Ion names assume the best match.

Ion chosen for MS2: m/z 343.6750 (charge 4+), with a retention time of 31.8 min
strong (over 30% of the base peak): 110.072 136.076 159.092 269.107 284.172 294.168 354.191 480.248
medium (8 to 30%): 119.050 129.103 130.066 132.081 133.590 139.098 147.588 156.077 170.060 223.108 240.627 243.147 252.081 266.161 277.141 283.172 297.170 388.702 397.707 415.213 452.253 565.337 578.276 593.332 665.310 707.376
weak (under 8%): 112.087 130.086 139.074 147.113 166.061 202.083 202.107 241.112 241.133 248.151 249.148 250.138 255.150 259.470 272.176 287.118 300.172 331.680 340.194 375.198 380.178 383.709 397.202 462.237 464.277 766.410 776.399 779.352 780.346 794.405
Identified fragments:
- 147.11: y(1)
- 284.17: y(2)
- 415.21: y(3)
- 139.07: y(3)^3
- 578.28: y(4)
- 665.31: y(5)
- 779.35: y(6)
- 294.17: b(2)
- 147.59: b(2)^2
- 480.25: b(3)
- 240.63: b(3)^2
- 593.33: b(4)
- 297.17: b(4)^2
- 707.38: b(5)
- 354.19: b(5)^2
- 794.41: b(6)
- 397.71: b(6)^2
- 129.10: y(1)-H2O
- 130.09: y(1)-NH3
- 266.16: y(2)-H2O
- 397.20: y(3)-H2O
- 277.14: b(2)-NH3
- 462.24: b(3)-H2O
- 776.40: b(6)-H2O
- 388.70: b(6)-H2O^2
- 452.25: a(3)
- 565.34: a(4)
- 766.41: a(6)
- 202.08: internal NS
- 241.11: internal MH-CO
- 269.11: internal MH
- 272.18: internal WL-CO
- 300.17: internal WL
- 110.07: immonium H
- 112.09: immonium R-NH3
- 136.08: immonium Y
- 159.09: immonium W
Peptide call: RHWLNSYMHK, high
PTMs: none; Formula: C62H90N20O14S; Precursor error: +3.1 ppm; Cleavages seen: 8 of 9; Protein's organism: Homo sapiens; Order not shown by the fragments: R1-H2

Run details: Organism of origin: Homo sapiens. Digestion: trypsin. Method used for fragmentation: HCD.